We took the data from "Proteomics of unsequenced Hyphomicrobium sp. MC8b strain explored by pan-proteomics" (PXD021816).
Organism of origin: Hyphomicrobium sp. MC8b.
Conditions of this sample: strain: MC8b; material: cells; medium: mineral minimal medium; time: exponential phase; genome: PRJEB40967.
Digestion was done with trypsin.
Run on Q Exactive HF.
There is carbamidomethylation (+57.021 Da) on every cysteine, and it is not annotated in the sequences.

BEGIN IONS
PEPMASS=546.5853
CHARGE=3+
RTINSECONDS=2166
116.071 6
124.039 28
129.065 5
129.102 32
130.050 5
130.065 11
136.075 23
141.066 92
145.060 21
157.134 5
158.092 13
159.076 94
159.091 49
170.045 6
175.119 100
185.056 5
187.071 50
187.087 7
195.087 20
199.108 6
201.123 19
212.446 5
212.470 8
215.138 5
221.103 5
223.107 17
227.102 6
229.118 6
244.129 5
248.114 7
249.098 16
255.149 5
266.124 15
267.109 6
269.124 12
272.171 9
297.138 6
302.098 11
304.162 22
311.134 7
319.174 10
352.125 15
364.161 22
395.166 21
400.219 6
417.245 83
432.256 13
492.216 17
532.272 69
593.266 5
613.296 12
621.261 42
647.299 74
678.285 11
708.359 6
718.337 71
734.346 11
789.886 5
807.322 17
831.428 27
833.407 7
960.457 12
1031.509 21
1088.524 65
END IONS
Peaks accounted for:
mz,ion
129.065,int GA
158.092,y1-NH3
159.076,a2
175.119,y1
187.071,b2
195.087,int HG
199.108,int EP-CO
201.123,int DL-CO
227.102,int EP
229.118,int DL
249.098,int EH-H2O
266.124,int HGA
267.109,int EH
302.098,int ADD
304.162,y2
364.161,int PEH
395.166,b8-H2O++
400.219,y3-NH3
417.245,y3
492.216,int PEHGA
532.272,y4
613.296,y11++
621.261,int PEHGAE
647.299,y5
678.285,b7
718.337,y6
807.322,b8
831.428,y7
960.457,y8
1031.509,y9
1088.524,y10
Proposed sequence: GEPEHGAELADDLER
Match probability: 0.99
Modified residues: none
Precursor mass error: +0.7 ppm
Matched intensity: 68%
Backbone bonds with an ion: 12 of 14
Observed mass: 1636.734 Da